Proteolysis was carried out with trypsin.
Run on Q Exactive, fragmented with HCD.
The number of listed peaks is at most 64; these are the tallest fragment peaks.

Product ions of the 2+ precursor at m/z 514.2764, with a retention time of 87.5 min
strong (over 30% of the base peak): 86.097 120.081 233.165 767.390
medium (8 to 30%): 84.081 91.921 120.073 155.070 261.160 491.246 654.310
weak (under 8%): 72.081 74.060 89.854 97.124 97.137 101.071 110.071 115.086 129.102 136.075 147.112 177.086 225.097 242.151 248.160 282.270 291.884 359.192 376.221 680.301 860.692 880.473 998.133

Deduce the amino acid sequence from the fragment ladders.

In neutral form, the 2+ precursor at m/z 514.2764 has a mass of 1026.538 Da.

y ions in order from the C-terminus, measured from water plus a proton (19.018):
y1 147.112: +128.094 = K
y2 248.160: +101.048 = T
y3 376.221: +128.061 = Q
y4 491.246: +115.025 = D
y5 654.310: +163.064 = Y
y6 767.390: +113.080 = L/I
y7 880.473: +113.083 = L/I
Going from the last y ion to the whole peptide (MH+): 147.07 = F

The spectrum is assigned to FLLYDQTK, calculated mass 1026.539 Da. The steps do not tell L from I, so the letters chosen there are not shown by the ladders.

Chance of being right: 0.99
Peak identities: 74.060 immonium T | 84.081 immonium K-17 | 86.097 immonium L/I | 101.071 immonium Q | 120.081 immonium F | 129.102 y1-18 | 136.075 immonium Y | 147.112 y1 | 233.165 a2 | 248.160 y2 | 261.160 b2 | 359.192 y3-17 | 376.221 y3 | 491.246 y4 | 654.310 y5 | 767.390 y6 | 880.473 y7